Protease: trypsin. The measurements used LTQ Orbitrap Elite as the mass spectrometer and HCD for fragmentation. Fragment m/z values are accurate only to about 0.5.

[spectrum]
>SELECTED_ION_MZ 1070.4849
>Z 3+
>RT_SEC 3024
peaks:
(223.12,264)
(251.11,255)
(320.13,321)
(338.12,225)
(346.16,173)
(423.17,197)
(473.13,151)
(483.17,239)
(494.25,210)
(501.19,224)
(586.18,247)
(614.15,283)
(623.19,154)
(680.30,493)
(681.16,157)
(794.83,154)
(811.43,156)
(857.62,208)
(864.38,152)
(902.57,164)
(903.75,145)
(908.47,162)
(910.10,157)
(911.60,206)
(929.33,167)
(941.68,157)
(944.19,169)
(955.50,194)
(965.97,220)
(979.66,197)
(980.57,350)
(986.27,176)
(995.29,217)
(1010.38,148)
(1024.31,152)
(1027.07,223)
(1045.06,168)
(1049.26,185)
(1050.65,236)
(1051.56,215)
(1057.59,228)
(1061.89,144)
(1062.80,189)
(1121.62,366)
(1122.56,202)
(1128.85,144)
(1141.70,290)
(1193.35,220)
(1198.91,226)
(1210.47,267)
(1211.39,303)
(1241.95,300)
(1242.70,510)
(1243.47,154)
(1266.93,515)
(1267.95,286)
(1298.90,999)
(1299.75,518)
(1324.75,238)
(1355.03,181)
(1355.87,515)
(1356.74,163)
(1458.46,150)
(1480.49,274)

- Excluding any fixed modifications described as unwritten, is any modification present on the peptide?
  Yes, the peptide has oxidation on M14 and oxidation on M28.

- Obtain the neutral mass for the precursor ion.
  It comes to 3208.433 Da, via (m/z − 1.00728) × 3.

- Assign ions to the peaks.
  y3 (423.17), y4 (494.25), y5 (680.30), y7 (864.38), y8 (979.66), y9 (1050.65), y10 (1121.62), y22^2 (1198.91), y23^2 (1241.95), y24^2 (1298.90), y25^2 (1355.03), y27^2 (1480.49), b2 (251.11), b3 (338.12), b4 (501.19), b5 (614.15), b8 (929.33), b9 (986.27), b19^2 (1045.06), b3-18 (320.13), b4-18 (483.17), a2 (223.12), y5 M+1 (681.16), y10 M+1 (1122.56)

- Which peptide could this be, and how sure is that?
  YSSYILSDGIHPTM(+15.99)EGSYAAADAIWAEM(+15.99)K
How sure: 99%
Other candidates: none close